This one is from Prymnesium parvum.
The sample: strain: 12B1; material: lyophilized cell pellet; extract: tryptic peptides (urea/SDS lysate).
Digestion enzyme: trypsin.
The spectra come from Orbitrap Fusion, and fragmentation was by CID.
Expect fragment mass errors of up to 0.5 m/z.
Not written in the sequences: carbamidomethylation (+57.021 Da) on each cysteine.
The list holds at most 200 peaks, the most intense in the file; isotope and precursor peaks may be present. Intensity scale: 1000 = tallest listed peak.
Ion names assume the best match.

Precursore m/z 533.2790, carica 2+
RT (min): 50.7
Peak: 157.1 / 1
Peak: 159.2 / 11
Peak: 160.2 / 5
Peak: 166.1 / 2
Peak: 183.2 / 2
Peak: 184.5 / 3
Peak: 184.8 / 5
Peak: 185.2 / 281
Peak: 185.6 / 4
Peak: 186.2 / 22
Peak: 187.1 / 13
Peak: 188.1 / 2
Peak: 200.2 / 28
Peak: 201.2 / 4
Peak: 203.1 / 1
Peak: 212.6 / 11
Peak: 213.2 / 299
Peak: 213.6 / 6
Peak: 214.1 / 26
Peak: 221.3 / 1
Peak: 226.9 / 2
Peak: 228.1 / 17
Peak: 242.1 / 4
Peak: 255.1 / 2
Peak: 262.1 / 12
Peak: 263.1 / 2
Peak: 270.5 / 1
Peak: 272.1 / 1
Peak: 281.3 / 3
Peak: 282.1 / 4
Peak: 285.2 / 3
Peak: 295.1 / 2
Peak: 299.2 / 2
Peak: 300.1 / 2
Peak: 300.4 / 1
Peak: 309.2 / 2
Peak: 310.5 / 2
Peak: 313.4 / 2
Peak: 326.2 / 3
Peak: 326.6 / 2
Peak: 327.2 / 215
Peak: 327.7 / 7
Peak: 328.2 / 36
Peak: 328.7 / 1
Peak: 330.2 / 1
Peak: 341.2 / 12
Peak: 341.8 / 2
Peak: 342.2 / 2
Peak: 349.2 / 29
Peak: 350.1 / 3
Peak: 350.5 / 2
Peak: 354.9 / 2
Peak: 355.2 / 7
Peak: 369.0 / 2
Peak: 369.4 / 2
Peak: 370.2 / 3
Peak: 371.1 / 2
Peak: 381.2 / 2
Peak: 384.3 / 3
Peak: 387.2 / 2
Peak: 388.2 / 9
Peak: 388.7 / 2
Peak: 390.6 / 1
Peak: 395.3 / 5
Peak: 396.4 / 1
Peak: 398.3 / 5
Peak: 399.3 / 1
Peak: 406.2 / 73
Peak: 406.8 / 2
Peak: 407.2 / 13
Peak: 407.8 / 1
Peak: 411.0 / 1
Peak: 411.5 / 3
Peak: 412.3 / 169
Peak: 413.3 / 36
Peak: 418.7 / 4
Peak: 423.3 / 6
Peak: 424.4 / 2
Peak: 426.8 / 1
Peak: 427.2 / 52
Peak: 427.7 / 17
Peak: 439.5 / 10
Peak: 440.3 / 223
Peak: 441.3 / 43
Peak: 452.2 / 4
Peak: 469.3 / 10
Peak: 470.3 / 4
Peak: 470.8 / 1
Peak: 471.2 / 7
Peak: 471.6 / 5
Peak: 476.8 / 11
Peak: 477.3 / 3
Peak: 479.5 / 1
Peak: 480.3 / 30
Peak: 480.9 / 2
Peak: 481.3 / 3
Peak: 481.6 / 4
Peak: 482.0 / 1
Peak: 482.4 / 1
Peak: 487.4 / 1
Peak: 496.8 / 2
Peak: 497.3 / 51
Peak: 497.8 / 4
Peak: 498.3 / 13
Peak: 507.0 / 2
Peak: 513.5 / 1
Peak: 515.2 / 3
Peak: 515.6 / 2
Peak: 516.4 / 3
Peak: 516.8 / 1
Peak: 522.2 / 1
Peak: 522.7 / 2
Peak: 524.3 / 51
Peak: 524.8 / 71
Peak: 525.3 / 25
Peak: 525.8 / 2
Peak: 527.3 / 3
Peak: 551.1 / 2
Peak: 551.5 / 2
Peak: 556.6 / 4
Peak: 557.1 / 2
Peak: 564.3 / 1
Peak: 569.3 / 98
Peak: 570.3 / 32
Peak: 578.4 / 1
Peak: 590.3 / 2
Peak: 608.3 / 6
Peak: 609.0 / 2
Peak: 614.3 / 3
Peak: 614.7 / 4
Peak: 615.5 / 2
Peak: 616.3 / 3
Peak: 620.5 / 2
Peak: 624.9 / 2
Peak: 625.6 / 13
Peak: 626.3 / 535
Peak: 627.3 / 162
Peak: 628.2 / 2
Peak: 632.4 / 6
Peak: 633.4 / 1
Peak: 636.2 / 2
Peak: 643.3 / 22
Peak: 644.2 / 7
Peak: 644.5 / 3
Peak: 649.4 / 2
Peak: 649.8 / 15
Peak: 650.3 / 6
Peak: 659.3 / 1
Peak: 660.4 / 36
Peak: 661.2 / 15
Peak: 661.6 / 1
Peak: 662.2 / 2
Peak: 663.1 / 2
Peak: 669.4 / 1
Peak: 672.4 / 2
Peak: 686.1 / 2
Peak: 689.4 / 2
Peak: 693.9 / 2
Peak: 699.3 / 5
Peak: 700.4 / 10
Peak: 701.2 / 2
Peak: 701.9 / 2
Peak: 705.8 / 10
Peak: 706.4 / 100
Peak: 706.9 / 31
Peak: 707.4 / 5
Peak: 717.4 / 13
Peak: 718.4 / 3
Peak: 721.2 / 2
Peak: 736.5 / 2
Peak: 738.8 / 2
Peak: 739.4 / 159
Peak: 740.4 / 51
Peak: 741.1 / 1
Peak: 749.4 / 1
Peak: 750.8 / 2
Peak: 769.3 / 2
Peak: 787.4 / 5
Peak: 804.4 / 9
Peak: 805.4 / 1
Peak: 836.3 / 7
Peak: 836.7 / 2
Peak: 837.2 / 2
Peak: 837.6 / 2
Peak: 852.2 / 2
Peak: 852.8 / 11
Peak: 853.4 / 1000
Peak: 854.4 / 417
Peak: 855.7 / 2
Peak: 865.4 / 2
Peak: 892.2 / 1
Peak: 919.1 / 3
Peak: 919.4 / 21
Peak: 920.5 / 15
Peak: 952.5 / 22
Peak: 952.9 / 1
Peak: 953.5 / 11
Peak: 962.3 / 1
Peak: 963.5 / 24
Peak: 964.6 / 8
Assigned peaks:
185.2,a2+
213.2,b2+
327.2,b3+
349.2,y3+
350.1,y3+ 13C
406.2,y4+
412.3,a4+
427.2,y8++
440.3,b4+
441.3,b4+ 13C
480.3,b5-NH3+
497.3,b5+
524.3,parent-H2O++
569.3,y5+
570.3,y5+ 13C
626.3,y6+
627.3,y6+ 13C
643.3,b6-NH3+
644.2,b6-NH3+ 13C
660.4,b6+
661.2,b6+ 13C
739.4,y7+
740.4,y7+ 13C
853.4,y8+
854.4,y8+ 13C
919.4,b9+
920.5,b9+ 13C
952.5,y9+
ID: LVNIGYGSDK (near certain, 99%)
PTMs: none | Formula: C47H76N12O16 | Theoretical neutral mass: 1064.5502 Da | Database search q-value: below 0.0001 | Protein's organism: Prymnesium parvum | Stretches of unproven order: S8-D9